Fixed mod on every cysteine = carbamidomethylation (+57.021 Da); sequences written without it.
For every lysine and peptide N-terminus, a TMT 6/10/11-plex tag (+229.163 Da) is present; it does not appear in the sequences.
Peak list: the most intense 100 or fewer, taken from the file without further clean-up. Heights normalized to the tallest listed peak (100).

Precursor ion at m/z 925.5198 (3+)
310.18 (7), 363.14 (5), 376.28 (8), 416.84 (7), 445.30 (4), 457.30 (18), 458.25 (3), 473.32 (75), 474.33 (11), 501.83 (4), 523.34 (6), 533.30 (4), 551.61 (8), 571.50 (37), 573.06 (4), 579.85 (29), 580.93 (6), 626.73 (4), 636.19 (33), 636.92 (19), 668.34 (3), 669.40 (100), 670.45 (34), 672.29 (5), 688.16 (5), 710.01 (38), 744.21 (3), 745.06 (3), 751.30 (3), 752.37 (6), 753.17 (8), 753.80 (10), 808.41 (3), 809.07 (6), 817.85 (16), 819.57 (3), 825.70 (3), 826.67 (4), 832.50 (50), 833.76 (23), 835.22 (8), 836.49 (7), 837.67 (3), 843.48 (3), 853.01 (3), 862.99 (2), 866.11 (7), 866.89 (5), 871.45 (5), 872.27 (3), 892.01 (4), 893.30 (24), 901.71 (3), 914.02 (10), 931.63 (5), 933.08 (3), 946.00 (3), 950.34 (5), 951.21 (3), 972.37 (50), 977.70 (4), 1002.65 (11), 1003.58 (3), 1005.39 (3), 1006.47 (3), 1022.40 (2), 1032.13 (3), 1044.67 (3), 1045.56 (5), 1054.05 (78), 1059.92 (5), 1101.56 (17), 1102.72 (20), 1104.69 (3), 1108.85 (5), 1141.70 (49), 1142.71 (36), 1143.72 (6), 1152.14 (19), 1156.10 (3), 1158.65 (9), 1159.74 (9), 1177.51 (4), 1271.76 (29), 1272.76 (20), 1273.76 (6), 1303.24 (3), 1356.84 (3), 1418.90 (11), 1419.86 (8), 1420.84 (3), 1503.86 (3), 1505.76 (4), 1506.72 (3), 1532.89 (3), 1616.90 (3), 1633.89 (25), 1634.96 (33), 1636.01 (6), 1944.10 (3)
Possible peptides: {"QVPGMEMVGIFSQPIVYPVPK": "confident, 99%"}
Molecular formula: C124[13C]8H210N26[15N]2O32S2
Monoisotopic mass: 2773.5316 Da
Share of listed intensity explained: 70%
Backbone bonds with an ion: 15 of 20
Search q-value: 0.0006
Protein: Fascin-like domain-containing protein (PAPYR_8497, A0ABQ8UF56)
Species: Paratrimastix pyriformis
Neutral mass: 2773.538 Da
Order not fixed by the main ion series: Q1-V2, P3-E6, P18-V19
Ion assignments: 376.28 is y1, 416.84 is y5++, 457.30 is b2, 458.25 is b2 M+1, 473.32 is y2, 474.33 is y2 M+1, 571.50 is y8++, 579.85 is b9++, 636.19 is b10++, 669.40 is y4, 670.45 is y4 M+1, 710.01 is b11++, 752.37 is y11++, 753.80 is b12++, 817.85 is b13++, 832.50 is y5, 843.48 is a6, 866.11 is b14++, 871.45 is b6, 872.27 is b6 M+1, 931.63 is y6, 972.37 is b16++, 1002.65 is b7, 1003.58 is b7 M+1, 1044.67 is y7, 1054.05 is b17++, 1101.56 is b8, 1141.70 is y8, 1142.71 is y8 M+1, 1158.65 is b9, 1271.76 is b10, 1272.76 is b10 M+1, 1356.84 is y10, 1418.90 is b11, 1419.86 is b11 M+1, 1503.86 is y11, 1505.76 is b12, 1506.72 is b12 M+1, 1616.90 is y12, 1633.89 is b13

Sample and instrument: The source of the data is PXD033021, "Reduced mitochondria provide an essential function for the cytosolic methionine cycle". The sample was taken from Paratrimastix pyriformis. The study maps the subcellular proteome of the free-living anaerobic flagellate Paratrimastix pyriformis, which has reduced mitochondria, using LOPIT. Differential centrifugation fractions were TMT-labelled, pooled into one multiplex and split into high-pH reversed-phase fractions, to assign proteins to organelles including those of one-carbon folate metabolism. Sample details: material: cells; tmt channels: differential centrifugation subcellular fractions (LOPIT). Digested with trypsin. Instrument = Orbitrap Fusion; fragmentation = CID. Fragments were measured at unit resolution, so match them within 0.5 m/z.